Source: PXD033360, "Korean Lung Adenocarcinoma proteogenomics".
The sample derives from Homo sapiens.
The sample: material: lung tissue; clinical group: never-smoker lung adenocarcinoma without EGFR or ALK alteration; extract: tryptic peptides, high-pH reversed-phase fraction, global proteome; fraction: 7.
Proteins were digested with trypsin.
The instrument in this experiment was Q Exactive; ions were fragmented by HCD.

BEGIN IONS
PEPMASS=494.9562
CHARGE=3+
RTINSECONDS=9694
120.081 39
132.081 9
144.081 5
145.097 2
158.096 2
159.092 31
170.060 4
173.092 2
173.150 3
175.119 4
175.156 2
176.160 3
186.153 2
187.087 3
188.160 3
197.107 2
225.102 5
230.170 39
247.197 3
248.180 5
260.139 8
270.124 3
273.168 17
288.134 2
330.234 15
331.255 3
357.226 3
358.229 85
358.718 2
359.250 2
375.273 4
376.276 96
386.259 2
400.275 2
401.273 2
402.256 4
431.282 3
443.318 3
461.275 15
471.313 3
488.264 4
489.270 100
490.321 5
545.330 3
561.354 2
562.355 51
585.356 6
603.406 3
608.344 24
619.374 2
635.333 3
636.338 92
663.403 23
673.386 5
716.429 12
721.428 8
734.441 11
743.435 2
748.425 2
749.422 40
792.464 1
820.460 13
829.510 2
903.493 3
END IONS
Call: [TMT6plex]-QMFLATWK[TMT6plex] (99%)
Theoretical neutral mass: 1481.8470 Da; Error: -0.2 ppm; Explained intensity: 87%; Bond coverage: 7 of 7; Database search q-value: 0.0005; Protein match: AP-1 complex subunit beta-1 (AP1B1, Q10567); Protein positions: 844-851; Taxon: Homo sapiens; Precursor neutral mass: 1481.847 Da; Residues the ladder does not order: none
Ions assigned: y1 376.276 | y2 562.355 | y3 663.403 | y4 734.441 | b1 358.229 | b2 489.270 | b3 636.338 | b4 749.422 | b5 820.460 | y1-NH3 359.250 | y2-NH3 545.330 | y2-NH3^2 273.168 | y4-H2O 716.429 | y4-H2O^2 358.718 | y5-H2O 829.510 | b6-H2O 903.493 | a1 330.234 | a2 461.275 | a3 608.344 | a4 721.428 | a5 792.464 | internal AT-CO 145.097 | internal AT 173.092 | internal TW-CO 260.139 | internal TW-H2O 270.124 | internal TW 288.134 | imm F 120.081 | imm W 159.092 | whole tag 230.170